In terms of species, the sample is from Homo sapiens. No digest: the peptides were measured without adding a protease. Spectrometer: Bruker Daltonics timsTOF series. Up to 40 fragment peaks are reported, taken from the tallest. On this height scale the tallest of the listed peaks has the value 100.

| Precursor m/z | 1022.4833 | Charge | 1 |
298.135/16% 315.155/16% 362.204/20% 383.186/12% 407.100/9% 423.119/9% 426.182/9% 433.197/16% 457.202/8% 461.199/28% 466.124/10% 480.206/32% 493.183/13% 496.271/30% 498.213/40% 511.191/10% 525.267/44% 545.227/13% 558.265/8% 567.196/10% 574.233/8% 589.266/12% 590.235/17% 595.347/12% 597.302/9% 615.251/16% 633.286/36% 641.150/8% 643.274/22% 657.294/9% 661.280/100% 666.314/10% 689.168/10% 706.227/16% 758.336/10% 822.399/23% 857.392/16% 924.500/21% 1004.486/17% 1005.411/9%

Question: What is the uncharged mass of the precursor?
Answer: Applying (m/z − 1.00728) × 1 yields 1021.476 Da.

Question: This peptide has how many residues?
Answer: It contains 9 residues.

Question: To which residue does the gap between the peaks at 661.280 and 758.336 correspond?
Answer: gap=97.056; residue=proline (P); residue mass=97.053

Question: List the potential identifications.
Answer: EAPEAYPVF
Est. probability: 99%

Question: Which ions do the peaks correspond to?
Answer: {"b3": 298.135, "y3": 362.204, "int(PEAY)": 461.199, "b5-H2O": 480.206, "b5": 498.213, "y4": 525.267, "a6": 633.286, "b6-H2O": 643.274, "b6": 661.280, "b7": 758.336, "y7": 822.399, "b8": 857.392, "parent-H2O": 1004.486}

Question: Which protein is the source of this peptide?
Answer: B-cell CLL/lymphoma 7 protein family member C (BCL7C, Q8WUZ0), residues 176 to 184.

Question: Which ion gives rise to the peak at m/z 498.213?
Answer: The peak at m/z 498.213 comes from b5, that is, the first 5 residues (EAPEA), charge 1+.

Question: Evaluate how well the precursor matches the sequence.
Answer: Using the theoretical m/z of 1022.4829, one obtains an error of +0.4 ppm.